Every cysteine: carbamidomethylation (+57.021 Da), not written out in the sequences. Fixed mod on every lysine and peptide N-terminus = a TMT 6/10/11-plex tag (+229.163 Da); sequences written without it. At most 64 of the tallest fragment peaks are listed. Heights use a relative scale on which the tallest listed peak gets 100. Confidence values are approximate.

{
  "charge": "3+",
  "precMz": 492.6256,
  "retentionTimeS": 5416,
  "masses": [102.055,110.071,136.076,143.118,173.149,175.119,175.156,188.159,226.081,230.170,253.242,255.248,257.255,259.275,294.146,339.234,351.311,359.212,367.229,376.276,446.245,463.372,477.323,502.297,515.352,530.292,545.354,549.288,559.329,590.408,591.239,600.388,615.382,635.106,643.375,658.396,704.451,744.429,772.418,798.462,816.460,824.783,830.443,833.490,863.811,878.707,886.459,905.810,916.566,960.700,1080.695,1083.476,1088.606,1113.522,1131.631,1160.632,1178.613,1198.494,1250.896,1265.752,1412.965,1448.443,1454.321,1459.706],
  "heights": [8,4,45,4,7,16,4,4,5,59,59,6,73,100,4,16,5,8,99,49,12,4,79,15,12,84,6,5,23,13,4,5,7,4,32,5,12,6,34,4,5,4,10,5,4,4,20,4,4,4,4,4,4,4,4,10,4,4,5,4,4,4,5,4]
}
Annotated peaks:
ion	m/z
y1	376.28
y2	477.32
y3	590.41
y4	704.45
y5	833.49
b1	367.23
b2	530.29
b3	643.38
b4	772.42
b5	886.46
y5-17	816.46
a1	339.23
a2	502.30
a3	615.38
a4	744.43
immonium E	102.06
immonium H	110.07
immonium Y	136.08
tag ion	230.17
Top hit: HYLENLTK [almost certain]
PTMs: only the fixed ones
Formula: C62[13C]8H112N14[15N]2O18
Calculated mass: 1474.8550 Da
Error: +0.0 ppm
Explained intensity: 55%
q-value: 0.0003
Source protein: Uncharacterized protein (MGAL_10B076897, A0A8B6DI09)
Protein's organism: Mytilus galloprovincialis
Neutral mass: 1474.855 Da

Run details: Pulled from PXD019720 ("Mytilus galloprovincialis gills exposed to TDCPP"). Sample organism: Mytilus galloprovincialis. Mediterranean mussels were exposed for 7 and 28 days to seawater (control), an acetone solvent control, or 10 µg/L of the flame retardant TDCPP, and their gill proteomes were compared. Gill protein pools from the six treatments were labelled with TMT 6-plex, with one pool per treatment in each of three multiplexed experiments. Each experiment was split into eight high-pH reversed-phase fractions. The sample was digested using trypsin. Instrument = LTQ Orbitrap Elite.